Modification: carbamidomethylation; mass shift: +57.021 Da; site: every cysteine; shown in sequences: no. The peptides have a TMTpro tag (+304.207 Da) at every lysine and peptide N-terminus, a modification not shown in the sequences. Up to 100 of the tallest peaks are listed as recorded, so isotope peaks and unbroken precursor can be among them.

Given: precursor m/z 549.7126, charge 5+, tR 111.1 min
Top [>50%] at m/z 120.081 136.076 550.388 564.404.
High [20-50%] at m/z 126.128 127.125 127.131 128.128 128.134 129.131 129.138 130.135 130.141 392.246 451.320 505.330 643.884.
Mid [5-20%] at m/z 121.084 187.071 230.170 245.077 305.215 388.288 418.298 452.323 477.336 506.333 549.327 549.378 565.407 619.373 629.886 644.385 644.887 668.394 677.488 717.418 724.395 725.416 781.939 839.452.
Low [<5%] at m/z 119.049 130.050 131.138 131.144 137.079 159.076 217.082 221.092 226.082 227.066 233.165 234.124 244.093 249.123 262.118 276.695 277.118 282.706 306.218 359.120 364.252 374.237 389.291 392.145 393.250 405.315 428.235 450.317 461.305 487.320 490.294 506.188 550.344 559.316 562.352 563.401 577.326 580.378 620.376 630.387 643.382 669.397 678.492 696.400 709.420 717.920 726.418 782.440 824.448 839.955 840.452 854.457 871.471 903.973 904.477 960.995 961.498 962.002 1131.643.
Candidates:
  SIYGEKFEDENFILK (confidence 99%)
Formula: C109[13C]21H201N21[15N]6O36; Monoisotopic mass: 2743.5254 Da; Matched intensity: 84%; Bonds covered: 14 of 14; Protein match: Peptidyl-prolyl cis-trans isomerase A (PPIA, P62937); Organism: Homo sapiens; Residues whose order the peaks leave open: none
Identified fragments:
m/z 451.320: y1
m/z 564.404: y2
m/z 282.706: y2++
m/z 677.488: y3
m/z 392.246: b1
m/z 505.330: b2
m/z 668.394: b3
m/z 725.416: b4
m/z 854.457: b5
m/z 643.884: b6++
m/z 717.418: b7++
m/z 781.939: b8++
m/z 839.452: b9++
m/z 903.973: b10++
m/z 960.995: b11++
m/z 487.320: b2-H2O
m/z 364.252: a1
m/z 477.336: a2
m/z 159.076: GE-CO internal
m/z 187.071: GE internal
m/z 217.082: ED-CO internal
m/z 221.092: YG internal
m/z 226.082: EN-H2O internal
m/z 227.066: ED-H2O internal
m/z 234.124: NF-CO internal
m/z 244.093: EN internal
m/z 245.077: ED internal
m/z 249.123: FE-CO internal
m/z 262.118: NF internal
m/z 277.118: FE internal
m/z 359.120: DEN internal
m/z 392.145: FED internal
m/z 506.188: DENF internal
m/z 562.352: EK internal
m/z 580.378: KF internal
m/z 619.373: GEK internal
m/z 709.420: EKF internal
m/z 782.440: YGEK internal
m/z 824.448: KFED internal
m/z 120.081: imm(F)
m/z 136.076: imm(Y)
m/z 305.215: tag ion
m/z 126.128: reporter ion
m/z 127.125: reporter ion
m/z 127.131: reporter ion
m/z 128.128: reporter ion
m/z 128.134: reporter ion
m/z 129.131: reporter ion
m/z 129.138: reporter ion
m/z 130.135: reporter ion
m/z 130.141: reporter ion
m/z 131.138: reporter ion
m/z 131.144: reporter ion
m/z 121.084: imm(F) 13C
m/z 137.079: imm(Y) 13C
m/z 306.218: tag ion 13C
m/z 393.250: b1 13C
m/z 452.323: y1 13C
m/z 506.333: b2 13C
m/z 565.407: y2 13C
m/z 620.376: GEK internal 13C
m/z 644.385: b6++ 13C
m/z 644.887: b6++ 13C2
m/z 669.397: b3 13C
m/z 678.492: y3 13C
m/z 717.920: b7++ 13C
m/z 726.418: b4 13C
m/z 839.955: b9++ 13C
m/z 840.452: b9++ 13C2
m/z 904.477: b10++ 13C
m/z 961.498: b11++ 13C
m/z 962.002: b11++ 13C2

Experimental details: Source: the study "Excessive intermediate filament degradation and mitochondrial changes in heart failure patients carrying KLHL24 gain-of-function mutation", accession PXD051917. Source organism: Homo sapiens. Cleavage enzyme: trypsin. MS/MS on Orbitrap Exploris 480, fragmentation by HCD.